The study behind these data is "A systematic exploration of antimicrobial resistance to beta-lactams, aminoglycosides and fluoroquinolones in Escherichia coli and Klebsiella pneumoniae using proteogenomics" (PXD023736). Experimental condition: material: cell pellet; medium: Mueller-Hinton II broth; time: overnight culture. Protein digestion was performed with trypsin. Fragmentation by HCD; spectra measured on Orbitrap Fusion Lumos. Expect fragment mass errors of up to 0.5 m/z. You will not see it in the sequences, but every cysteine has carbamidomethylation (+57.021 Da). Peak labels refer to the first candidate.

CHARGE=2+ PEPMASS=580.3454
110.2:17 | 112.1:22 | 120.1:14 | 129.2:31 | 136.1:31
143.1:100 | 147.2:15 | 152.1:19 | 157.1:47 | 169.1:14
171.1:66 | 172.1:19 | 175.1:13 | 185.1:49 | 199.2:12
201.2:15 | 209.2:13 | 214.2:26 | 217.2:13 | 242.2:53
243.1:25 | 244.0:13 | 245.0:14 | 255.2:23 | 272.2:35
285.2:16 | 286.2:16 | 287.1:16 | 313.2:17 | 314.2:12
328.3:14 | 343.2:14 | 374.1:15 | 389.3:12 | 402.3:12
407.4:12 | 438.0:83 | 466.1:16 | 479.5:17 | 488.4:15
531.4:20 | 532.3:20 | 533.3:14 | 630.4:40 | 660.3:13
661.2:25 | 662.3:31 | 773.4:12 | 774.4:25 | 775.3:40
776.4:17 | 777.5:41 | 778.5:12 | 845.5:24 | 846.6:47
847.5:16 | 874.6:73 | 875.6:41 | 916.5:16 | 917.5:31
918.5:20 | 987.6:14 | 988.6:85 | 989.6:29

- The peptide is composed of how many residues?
  10 residues.

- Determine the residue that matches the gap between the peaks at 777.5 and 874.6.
  The observed gap, 97.1, agrees with the residue mass of proline (P), 97.1.

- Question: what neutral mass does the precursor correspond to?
  Applying (m/z − 1.00728) × 2 yields 1158.676 Da.

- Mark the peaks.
  m/z 120.1: imm F
m/z 129.2: y1-H2O
m/z 147.2: y1
m/z 157.1: a2
m/z 185.1: b2
m/z 389.3: y6 2+
m/z 402.3: y3
m/z 438.0: y7 2+
m/z 488.4: y8 2+
m/z 630.4: y5
m/z 777.5: y6
m/z 778.5: y6 isotope
m/z 874.6: y7
m/z 875.6: y7 isotope

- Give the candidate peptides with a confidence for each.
  ALTPFIDRVK (secure, 99%)